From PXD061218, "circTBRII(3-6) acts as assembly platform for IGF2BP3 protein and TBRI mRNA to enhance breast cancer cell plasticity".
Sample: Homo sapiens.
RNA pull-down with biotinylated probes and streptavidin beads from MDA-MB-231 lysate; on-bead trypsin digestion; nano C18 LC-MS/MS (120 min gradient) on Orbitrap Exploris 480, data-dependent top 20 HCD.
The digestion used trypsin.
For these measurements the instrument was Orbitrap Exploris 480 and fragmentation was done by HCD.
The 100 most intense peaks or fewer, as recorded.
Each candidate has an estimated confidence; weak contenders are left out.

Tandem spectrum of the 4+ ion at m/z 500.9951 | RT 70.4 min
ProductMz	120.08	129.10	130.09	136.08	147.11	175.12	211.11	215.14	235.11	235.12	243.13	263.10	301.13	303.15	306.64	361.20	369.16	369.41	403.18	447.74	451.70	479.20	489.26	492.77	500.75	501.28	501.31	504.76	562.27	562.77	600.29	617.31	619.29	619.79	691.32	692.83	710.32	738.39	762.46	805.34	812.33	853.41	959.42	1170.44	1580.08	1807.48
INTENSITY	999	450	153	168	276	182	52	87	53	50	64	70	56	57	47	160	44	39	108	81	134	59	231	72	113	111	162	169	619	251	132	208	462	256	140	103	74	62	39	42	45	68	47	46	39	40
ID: NRRPPWSNDNFQQWR (very high, 99%)
Share of listed intensity explained: 56%; Cleavages seen: 8 of 14; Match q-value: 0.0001; Protein: NFX1-type zinc finger-containing protein 1 (ZNFX1, Q9P2E3); Protein positions: 114-128; Measured neutral mass: 1999.951 Da
Annotated peaks: immonium F 120.08, y_1 175.12, y_2 361.20, b_7²⁺ 447.74, y_3 489.26, b_8²⁺ 504.76, b_9²⁺ 562.27, b_9²⁺ M+1 562.77, y_4-NH3 600.29, y_4 617.31, b_10²⁺ 619.29, b_10²⁺ M+1 619.79, b_11²⁺ 692.83